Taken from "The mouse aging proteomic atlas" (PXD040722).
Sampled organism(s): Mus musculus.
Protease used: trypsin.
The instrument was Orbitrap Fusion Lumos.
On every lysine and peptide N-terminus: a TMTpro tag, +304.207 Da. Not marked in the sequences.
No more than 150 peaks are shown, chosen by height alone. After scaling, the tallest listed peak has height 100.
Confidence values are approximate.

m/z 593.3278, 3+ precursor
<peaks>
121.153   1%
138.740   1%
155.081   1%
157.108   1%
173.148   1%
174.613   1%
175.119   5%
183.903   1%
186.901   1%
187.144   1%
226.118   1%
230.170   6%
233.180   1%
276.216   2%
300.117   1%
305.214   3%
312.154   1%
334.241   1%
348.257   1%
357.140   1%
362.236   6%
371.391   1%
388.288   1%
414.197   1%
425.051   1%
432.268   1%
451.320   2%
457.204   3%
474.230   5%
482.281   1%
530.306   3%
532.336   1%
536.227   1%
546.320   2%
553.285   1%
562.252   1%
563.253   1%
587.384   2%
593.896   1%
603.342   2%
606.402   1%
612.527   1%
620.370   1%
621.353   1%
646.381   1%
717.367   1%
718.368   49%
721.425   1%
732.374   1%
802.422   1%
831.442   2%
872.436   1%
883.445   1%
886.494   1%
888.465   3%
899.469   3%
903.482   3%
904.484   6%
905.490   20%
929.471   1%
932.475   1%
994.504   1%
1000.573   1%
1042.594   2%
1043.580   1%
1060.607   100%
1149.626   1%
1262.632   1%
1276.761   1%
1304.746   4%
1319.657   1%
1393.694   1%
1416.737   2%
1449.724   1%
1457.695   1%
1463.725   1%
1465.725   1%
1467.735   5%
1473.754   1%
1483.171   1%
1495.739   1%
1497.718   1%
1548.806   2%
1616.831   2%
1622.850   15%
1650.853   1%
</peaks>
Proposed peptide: GPSGDPGKP[+15.9949]GER (favoured, 70%)
Ions assigned: 175.119: y1, 474.230: y4, 482.281: y6²⁺, 1060.607: y7, 1416.737: y11, 362.236: b1, 546.320: b3, 603.342: b4, 718.368: b5, 872.436: b7, 1304.746: b8, 157.108: y1-H2O, 457.204: y4-NH3, 1042.594: y7-H2O, 1043.580: y7-NH3, 334.241: a1, 155.081: int(PG), 300.117: int(P[+15.9949]GE), 357.140: int(PSGD), 587.384: int(PGK), 886.494: int(PGKP[+15.9949]GE), 305.214: whole tag